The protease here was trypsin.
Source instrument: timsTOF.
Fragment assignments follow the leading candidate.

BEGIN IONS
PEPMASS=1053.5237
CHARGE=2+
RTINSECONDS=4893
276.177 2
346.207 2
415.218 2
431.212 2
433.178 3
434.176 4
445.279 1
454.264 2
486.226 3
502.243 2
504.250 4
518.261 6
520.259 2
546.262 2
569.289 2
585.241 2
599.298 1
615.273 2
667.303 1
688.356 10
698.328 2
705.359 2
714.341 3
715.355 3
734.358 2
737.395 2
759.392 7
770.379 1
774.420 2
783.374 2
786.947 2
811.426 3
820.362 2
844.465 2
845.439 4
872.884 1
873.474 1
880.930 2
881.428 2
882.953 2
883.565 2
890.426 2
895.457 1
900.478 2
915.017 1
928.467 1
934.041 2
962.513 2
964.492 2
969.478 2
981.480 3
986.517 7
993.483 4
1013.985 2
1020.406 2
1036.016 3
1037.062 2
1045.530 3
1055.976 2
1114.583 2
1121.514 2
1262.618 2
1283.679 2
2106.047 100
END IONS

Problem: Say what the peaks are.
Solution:
ion	m/z
y4+	346.207
b4+	433.178
y5+	445.279
a5+	518.261
b5+	546.262
b6-CH4SO+	569.289
b6-H2O+	615.273
y7+	688.356
b7-H2O+	714.341
y15++	737.395
y8+	759.392
b8+	845.439
y10+	986.517
y12+	1114.583
p+	2106.047

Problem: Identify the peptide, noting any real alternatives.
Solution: {"M[Oxidation]GIDISVLM[Oxidation]GANIANEVAAGK": "very strong"}

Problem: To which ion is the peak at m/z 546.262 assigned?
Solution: m/z 546.262 is due to b5+, that is, the first 5 residues (MGIDI), charge 1+.

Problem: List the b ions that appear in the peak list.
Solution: b4, b5 and b8.